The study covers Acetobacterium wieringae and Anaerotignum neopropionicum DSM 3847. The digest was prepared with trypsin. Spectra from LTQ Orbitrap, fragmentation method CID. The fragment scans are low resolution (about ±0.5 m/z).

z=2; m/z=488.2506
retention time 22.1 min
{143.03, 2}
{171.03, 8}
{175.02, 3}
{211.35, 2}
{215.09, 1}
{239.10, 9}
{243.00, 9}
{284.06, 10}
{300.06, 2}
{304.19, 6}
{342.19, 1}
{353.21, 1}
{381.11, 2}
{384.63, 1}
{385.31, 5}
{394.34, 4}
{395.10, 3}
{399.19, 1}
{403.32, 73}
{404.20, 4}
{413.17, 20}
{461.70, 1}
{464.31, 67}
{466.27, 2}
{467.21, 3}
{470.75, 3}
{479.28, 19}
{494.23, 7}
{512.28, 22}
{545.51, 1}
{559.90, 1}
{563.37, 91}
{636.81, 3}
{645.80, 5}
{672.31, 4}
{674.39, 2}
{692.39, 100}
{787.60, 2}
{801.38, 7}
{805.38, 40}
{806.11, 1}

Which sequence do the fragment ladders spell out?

The precursor m/z of 488.2506 at charge 2+ translates to a neutral mass of 974.487 Da.

Here is the y series, read from the C-terminus and starting from water plus a proton (19.018):
y1 175.02: +156.00 = R
y2 304.19: +129.17 = E
y3 464.31: +160.12 = C(+57.02)
y4 563.37: +99.06 = V
y5 692.39: +129.02 = E
y6 805.38: +112.99 = L/I
From the last y ion to the whole peptide (MH+): 170.11 = maybe A + V, or G + L/I; order not shown

b ions: N-terminus first, starting mass one proton (1.007):
b2 171.03: +170.02 = maybe A + V, or G + L/I; order not shown
b3 284.06: +113.03 = L/I
b4 413.17: +129.11 = E
b5 512.28: +99.11 = V
b6 672.31: +160.03 = C(+57.02)
b7 801.38: +129.07 = E
Subtract the last b ion from the whole peptide (MH+, less water): 156.10 = R

Partial sequence: (170.02 Da)LEVC[Carbamidomethyl]ER. L is written for L/I.

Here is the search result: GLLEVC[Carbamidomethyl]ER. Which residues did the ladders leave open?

GL accounts for the 170.02 gap (calc. 170.106).
Peptide mass: 974.486 Da (calculated).

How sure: secure
What each peak is: 143.03 is a2 | 171.03 is b2 | 175.02 is y1 | 284.06 is b3 | 304.19 is y2 | 385.31 is a4 | 394.34 is y6-H2O^2 | 403.32 is y6^2 | 413.17 is b4 | 464.31 is y3 | 479.28 is prec-H2O^2 | 494.23 is b5-H2O | 512.28 is b5 | 563.37 is y4 | 672.31 is b6 | 674.39 is y5-H2O | 692.39 is y5 | 801.38 is b7 | 805.38 is y6